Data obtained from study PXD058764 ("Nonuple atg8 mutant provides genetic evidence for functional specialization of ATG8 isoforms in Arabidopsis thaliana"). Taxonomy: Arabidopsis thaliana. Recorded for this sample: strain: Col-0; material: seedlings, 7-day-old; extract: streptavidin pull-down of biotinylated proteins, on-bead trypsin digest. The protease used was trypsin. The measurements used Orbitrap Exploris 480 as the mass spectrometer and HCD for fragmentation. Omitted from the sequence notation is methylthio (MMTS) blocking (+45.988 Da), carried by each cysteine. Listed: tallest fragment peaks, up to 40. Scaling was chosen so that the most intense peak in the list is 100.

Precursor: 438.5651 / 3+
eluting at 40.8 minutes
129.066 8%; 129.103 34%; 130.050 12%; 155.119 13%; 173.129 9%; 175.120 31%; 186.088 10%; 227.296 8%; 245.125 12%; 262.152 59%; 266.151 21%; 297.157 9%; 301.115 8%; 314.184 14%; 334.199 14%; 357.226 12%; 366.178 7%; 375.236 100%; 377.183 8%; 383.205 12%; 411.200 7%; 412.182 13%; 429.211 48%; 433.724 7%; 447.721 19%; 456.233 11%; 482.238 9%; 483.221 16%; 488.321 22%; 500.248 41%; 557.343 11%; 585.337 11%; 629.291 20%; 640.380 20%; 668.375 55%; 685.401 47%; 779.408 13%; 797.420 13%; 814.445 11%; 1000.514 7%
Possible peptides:
* KGQDAEQS[-18.0106]LLSR - good
PTMs: dehydration on S8 | Molecular formula: C54H92N18O20 | Calculated mass: 1312.6735 Da | Mass error: -0.0 ppm | Explained intensity: 73%
Assignments: [(175.12, "y1"), (186.09, "int GQ"), (245.13, "y2-NH3"), (262.15, "y2"), (297.16, "b3-NH3"), (301.12, "int GQD"), (314.18, "b3"), (334.20, "y6-H2O^2"), (357.23, "y3-H2O"), (375.24, "y3"), (411.20, "b4-H2O"), (412.18, "b4-NH3"), (429.21, "b4"), (482.24, "b5-H2O"), (483.22, "b5-NH3"), (488.32, "y4"), (500.25, "b5"), (557.34, "y5"), (629.29, "b6"), (668.38, "y6-NH3"), (685.40, "y6"), (797.42, "y7-NH3"), (814.45, "y7"), (1000.51, "y9")]